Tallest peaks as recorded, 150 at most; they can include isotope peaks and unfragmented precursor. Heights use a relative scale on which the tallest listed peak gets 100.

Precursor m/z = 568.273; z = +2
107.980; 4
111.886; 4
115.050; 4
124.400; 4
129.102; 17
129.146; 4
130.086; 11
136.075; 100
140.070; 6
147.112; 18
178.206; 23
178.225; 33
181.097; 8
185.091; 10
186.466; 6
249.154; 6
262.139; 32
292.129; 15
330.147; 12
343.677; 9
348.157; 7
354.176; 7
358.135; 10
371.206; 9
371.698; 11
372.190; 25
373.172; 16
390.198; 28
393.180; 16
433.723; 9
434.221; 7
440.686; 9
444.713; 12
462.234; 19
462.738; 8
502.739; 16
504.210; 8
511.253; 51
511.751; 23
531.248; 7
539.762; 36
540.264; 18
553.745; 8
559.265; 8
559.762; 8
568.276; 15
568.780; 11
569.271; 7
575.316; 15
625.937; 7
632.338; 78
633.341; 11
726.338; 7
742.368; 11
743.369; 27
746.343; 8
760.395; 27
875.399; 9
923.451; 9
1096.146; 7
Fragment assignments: 147.11: y1, 262.14: y2, 390.20: y3, 632.34: y4, 760.40: y5, 923.45: y6, 462.23: y6^2, 504.21: b4, 746.34: b5, 129.10: y1-H2O, 130.09: y1-NH3, 372.19: y3-H2O, 373.17: y3-NH3, 743.37: y5-NH3, 371.70: y5-H2O^2, 358.14: b3-H2O, 185.09: a2, 348.16: a3, 559.27: p-H2O^2, 292.13: int. YQ, 371.21: int. QK(+114.04), 136.08: immonium Y, 462.74: y6^2 13C, 559.76: p-H2O^2 13C, 633.34: y4 13C
Best candidate: (-17.03)-QTYQK(+114.04)QDK - near certain, 99%
PTMs: cyclisation to pyroglutamate on the N-terminus and a diglycine remnant of ubiquitin on K5; Share of listed intensity explained: 55%; Backbone bonds with an ion: 6 of 7; Protein match: Ubiquitin carboxyl-terminal hydrolase 24 (USP24, Q9UPU5); Residues: 649-656; Taxon: Homo sapiens; Measured neutral mass: 1134.531 Da; Order taken from the database: Q1-T2

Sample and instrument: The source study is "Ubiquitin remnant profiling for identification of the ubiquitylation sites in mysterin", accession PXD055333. Derived from Homo sapiens. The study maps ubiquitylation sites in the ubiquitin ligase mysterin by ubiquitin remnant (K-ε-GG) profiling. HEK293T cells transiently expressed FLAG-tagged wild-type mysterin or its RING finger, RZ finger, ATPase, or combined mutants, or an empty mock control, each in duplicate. Conditions of this sample: strain: HEK293T; material: cells; genotype: mysterin RING finger mutant (H4014N) overexpression; extract: K-ε-GG ubiquitin remnant peptide enrichment. Peptides were produced with trypsin as the protease. For these measurements the instrument was Orbitrap Fusion Lumos and fragmentation was done by HCD.